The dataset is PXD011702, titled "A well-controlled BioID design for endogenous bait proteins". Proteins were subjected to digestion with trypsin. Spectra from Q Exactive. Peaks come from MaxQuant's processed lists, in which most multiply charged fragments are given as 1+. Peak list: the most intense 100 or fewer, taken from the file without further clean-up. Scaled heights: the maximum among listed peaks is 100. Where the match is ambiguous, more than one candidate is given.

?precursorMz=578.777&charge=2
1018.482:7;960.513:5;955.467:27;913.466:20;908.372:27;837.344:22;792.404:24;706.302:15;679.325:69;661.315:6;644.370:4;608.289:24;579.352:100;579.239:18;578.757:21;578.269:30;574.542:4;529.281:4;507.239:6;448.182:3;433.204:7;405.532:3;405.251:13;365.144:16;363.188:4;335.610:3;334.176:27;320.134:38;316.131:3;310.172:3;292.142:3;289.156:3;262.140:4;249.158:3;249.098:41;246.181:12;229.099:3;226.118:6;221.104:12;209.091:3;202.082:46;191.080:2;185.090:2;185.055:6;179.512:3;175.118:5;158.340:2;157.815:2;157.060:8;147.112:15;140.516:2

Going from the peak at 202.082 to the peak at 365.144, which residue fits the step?
Gap 163.062: tyrosine (Y), residue mass 163.063.

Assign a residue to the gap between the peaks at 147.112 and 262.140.
The distance between the peaks is 115.028, which fits the residue mass of aspartate (D), 115.027.

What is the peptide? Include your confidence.
SNYLATGSTDK (confidence 99%)

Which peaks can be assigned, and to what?
147.112 is y(1); 185.055 is b(2)-NH3; 202.082 is b(2); 262.140 is y(2); 363.188 is y(3); 365.144 is b(3); 507.239 is y(5); 608.289 is y(6); 661.315 is y(7)-H2O; 679.325 is y(7); 792.404 is y(8); 955.467 is y(9)